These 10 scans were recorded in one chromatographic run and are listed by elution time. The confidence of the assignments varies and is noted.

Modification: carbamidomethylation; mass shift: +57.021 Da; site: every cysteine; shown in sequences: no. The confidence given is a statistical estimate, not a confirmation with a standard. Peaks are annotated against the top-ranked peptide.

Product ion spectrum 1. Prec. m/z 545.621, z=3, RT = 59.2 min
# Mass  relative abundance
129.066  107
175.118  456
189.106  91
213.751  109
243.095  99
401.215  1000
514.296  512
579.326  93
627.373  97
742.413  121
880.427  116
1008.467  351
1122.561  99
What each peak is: 175.12 -> y1 +R; 401.22 -> y3 +PE; 514.30 -> y4 +L; 627.37 -> y5 +L; 742.41 -> y6 +D; 129.07 -> b2 +GA; 1008.47 -> b10; 579.33 -> int PRPVE
Sequence: GAPRPVEADDLLPER (very likely, 90%)
Chemical formula: C70H115N21O24
Bonds covered: 6 of 14
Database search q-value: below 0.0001

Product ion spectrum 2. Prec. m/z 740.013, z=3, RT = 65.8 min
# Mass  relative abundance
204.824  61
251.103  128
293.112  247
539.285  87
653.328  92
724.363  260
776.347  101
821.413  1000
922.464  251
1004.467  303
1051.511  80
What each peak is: 539.29 -> y5; 653.33 -> y6 +N; 724.36 -> y7 +A; 821.41 -> y8 +P; 922.46 -> y9 +T; 1051.51 -> y10 +E; 776.35 -> b6; 1004.47 -> b8 +LD; 293.11 -> int YE
Sequence: M(+15.99)KELEELDYETPANSGFTK (very likely, 90%)
Chemical formula: C96H148N22O36S
Bonds covered: 8 of 18
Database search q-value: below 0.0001

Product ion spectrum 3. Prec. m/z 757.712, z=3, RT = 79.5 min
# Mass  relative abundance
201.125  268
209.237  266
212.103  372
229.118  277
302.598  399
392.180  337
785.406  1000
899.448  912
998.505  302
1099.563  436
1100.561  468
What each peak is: 785.41 -> y7; 899.45 -> y8 +N; 1099.56 -> y10 +TV; 201.13 -> int VT; 212.10 -> int PN; 229.12 -> int DL; 392.18 -> int DLY; 1100.56 -> y10 M+1
Sequence: AGGPNGDLYVEVTVNPHAAFSR (toss-up, 60%)

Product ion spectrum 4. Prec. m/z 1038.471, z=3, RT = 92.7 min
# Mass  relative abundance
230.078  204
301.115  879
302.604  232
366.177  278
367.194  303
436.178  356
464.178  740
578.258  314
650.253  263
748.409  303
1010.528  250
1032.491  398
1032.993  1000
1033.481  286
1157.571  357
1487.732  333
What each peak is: 367.19 -> y3 +YGK; 748.41 -> y7; 1157.57 -> y10 +FFD; 1032.49 -> y20++; 301.12 -> b3 +ADN; 464.18 -> b4 +Y; 650.25 -> b5 +W; 436.18 -> a4; 230.08 -> int DN; 366.18 -> int PGPGG
Sequence: ADNYWNTGQPGPGGPDSEIFFDRGPAYGK (very likely, 90%)
Chemical formula: C140H193N37O45
Bonds covered: 7 of 28
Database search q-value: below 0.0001

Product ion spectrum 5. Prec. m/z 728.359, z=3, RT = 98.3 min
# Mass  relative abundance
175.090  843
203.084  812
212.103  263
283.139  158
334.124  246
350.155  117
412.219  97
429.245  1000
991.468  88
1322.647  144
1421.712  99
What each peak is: 429.25 -> y4; 203.08 -> b2 +AM; 334.12 -> b3 +M; 412.22 -> y4-NH3; 175.09 -> a2; 212.10 -> int PN; 283.14 -> int PNA; 350.16 -> int MAF
Sequence: AMMAFLVDAYREEQVPNAK (toss-up, 60%)

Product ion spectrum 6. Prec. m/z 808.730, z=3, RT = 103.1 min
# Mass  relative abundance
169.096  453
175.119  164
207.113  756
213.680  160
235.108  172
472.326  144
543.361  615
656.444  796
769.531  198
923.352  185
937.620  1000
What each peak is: 175.12 -> y1 +R; 472.33 -> y4 +AIL; 543.36 -> y5 +A; 656.44 -> y6 +L; 769.53 -> y7 +L; 937.62 -> y9 +PA; 235.11 -> b2 +SF; 207.11 -> a2; 169.10 -> int PA
Sequence: SFESNPHAGDDGSADPALLAAILR (very likely, 90%)
Chemical formula: C104H162N30O37
Bonds covered: 7 of 23
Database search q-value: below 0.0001

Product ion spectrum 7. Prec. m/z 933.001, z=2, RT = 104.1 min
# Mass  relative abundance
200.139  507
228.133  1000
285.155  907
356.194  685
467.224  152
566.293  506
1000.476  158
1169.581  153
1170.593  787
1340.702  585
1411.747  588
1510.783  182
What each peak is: 566.29 -> y5; 1169.58 -> y11; 228.13 -> b2 +NL; 285.16 -> b3 +G; 356.19 -> b4 +A; 200.14 -> a2
Sequence: NLGAVAGLGLYNGVFQSGK (very likely, 90%)
Chemical formula: C84H133N23O25
Bonds covered: 5 of 18
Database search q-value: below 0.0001

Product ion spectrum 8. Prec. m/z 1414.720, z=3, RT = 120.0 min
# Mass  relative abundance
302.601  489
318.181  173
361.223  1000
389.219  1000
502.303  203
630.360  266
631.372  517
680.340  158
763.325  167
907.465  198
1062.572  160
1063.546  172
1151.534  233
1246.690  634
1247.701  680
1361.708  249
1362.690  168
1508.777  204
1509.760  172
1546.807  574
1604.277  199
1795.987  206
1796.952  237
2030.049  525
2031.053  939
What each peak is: 631.37 -> y6; 1246.69 -> y12; 1361.71 -> y13 +D; 1508.78 -> y14 +F; 2030.05 -> y19; 389.22 -> b4; 502.30 -> b5 +L; 630.36 -> b6 +Q; 907.47 -> b8 +YN; 1151.53 -> b10 +ED; 1063.55 -> y20-H2O++; 361.22 -> a4; 318.18 -> int GFL; 1247.70 -> y12 M+1; 2031.05 -> y19 M+1
Sequence: LAGFLQYNEDPIVSSDIVHNPHSSIFDSTLTNVSGNLIK (very likely, 90%)
Chemical formula: C189H293N49O62
Bonds covered: 10 of 38
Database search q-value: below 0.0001

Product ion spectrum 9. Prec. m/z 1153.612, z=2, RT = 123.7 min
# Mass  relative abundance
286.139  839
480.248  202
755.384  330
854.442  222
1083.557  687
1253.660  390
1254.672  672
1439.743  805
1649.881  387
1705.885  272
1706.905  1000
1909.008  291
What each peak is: 480.25 -> y4; 854.44 -> y8; 1083.56 -> y11 +ASA; 1253.66 -> y13 +GL; 1705.89 -> y18; 286.14 -> b3 +GVE; 755.38 -> b8
Sequence: GVEITTGPLGQGLASAVGFAYAAR (very likely, 90%)
Chemical formula: C103H164N28O32
Bonds covered: 7 of 23
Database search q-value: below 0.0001

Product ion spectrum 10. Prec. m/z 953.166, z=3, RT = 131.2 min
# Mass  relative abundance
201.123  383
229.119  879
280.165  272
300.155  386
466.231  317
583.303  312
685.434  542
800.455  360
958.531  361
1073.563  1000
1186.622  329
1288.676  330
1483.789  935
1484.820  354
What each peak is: 685.43 -> y6; 800.46 -> y7 +D; 958.53 -> y9 +SA; 1073.56 -> y10 +D; 1186.62 -> y11 +I; 1483.79 -> y14 +PVT; 229.12 -> b2 +DL; 300.16 -> b3 +A; 583.30 -> b6-H2O; 201.12 -> a2
Sequence: DLATTVTDTDVIEPVTIDSADGLNILR (very likely, 90%)
Chemical formula: C122H205N31O47
Bonds covered: 8 of 26
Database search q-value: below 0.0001

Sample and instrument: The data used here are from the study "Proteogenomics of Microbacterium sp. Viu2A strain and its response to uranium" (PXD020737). Sample source (organism): Microbacterium sp. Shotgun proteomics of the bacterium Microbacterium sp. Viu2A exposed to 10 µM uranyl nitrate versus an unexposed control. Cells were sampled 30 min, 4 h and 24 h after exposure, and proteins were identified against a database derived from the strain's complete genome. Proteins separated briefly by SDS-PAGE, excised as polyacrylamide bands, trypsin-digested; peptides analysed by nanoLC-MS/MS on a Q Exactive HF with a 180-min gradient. Sample conditions: strain: Viu2A. The proteins had been digested by trypsin. The data come from Q Exactive HF.